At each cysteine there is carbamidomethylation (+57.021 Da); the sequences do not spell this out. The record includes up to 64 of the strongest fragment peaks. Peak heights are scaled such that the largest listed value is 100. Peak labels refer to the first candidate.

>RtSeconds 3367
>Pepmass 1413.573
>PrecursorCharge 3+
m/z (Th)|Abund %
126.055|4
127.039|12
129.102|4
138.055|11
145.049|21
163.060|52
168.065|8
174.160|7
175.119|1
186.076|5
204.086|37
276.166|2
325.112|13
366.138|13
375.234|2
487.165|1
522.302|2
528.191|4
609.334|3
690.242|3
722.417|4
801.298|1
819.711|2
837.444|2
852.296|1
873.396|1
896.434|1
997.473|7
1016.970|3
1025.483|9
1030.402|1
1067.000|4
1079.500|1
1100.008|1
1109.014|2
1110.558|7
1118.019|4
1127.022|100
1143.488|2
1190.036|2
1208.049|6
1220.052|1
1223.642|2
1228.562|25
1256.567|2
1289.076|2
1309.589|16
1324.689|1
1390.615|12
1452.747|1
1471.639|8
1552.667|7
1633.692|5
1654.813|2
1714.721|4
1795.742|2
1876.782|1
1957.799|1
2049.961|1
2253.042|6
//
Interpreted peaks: y1 (175.119) | y2 (276.166) | y3 (375.234) | y4 (522.302) | y5 (609.334) | y6 (722.417) | y7 (837.444) | y8 (997.473) | y9 (1110.558) | y10 (1223.642) | y11 (1324.689) | y12 (1452.747) | y14 (1654.813) | y15²⁺ (896.434) | ox HexNAc fragment (138.055) | ox HexNAc-2H2O (168.065) | ox HexNAc-H2O (186.076) | ox HexNAc (204.086) | ox HexHexNAc (366.138) | ox Hex2HexNAc (528.191) | Y3³⁺ (873.396) | Y0²⁺ (1025.483) | Y1²⁺ (1127.022) | Y2²⁺ (1228.562) | Y3²⁺ (1309.589) | Y4²⁺ (1390.615) | Y5²⁺ (1471.639) | Y0 (2049.961) | Y1 (2253.042)
Assignment: GSN[Glycan:HexNAc2Hex11]HSDQTIICDLSFVTR
P(correct): 90%
Monoisotopic mass: 4237.6984 Da
Cleavages seen: 14 of 17
Protein: pH-regulated antigen PRA1 (PRA1, P87020)
Location: 133-150
Precursor neutral mass: 4237.697 Da

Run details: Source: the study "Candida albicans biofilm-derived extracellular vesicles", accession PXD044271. Organism(s): Candida albicans. Proteomic identification of proteins carried by extracellular vesicles isolated from 48-h biofilms of Candida albicans, used to study the vesicles' roles in caspofungin tolerance, biofilm detachment and proteolytic activity. The deposited run covers vesicles from strain SC5314. Conditions of this sample: strain: SC5314; material: biofilm-derived extracellular vesicles; medium: RPMI 1640 with HEPES; time: 48 h biofilm growth. Proteolysis was carried out with trypsin. Instrument: Q Exactive HF.